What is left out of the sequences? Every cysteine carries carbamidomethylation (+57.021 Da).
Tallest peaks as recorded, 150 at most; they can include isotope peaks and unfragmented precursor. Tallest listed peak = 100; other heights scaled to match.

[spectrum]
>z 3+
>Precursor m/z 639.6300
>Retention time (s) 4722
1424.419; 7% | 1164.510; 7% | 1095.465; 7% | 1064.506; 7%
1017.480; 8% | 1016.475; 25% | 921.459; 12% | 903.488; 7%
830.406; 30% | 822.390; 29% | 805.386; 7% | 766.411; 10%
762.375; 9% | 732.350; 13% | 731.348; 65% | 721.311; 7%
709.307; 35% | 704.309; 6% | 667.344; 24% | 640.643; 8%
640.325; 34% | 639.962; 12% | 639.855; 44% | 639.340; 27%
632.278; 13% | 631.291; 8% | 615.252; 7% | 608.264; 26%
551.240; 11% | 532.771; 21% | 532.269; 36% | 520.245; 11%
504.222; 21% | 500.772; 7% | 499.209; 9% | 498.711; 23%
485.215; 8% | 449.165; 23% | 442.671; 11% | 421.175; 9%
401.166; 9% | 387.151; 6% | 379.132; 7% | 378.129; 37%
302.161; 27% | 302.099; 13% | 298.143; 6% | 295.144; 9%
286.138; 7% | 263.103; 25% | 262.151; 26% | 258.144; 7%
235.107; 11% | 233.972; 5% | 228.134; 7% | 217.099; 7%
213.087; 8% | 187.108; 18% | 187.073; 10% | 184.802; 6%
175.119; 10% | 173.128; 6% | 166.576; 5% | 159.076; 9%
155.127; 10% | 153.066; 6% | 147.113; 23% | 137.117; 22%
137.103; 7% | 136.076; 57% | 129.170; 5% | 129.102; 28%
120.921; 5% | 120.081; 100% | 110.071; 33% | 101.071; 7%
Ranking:
  YN(+0.98)HSHDQLVLTGSSDSR: 60%
  YNHSHDQ(+0.98)LVLTGSSDSR: 30%
Positional isomers that this scan does not fully resolve.
Source protein: EARP and GARP complex-interacting protein 1 (EIPR1, Q53HC9)
Position in protein: 280-296
Taxon: Homo sapiens
Explained peaks for the leading candidate: 101.071 imm(Q), 110.071 imm(H), 136.076 imm(Y), 175.119 y1+, 262.151 y2+, 498.711 b8++, 499.209 b8++ iso1, 551.240 y5+, 608.264 y6+, 709.307 y7+, 822.390 y8+, 921.459 y9+

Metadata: Sample origin: Homo sapiens. Recorded for this sample: material: formalin-fixed paraffin-embedded tumor tissue; clinical group: diffuse large B-cell lymphoma; mixed: patient tumor and super-SILAC cell line standard; extract: tryptic peptides, strong anion exchange fractionation. Proteins were cut into peptides with trypsin. Which fragmentation method? HCD.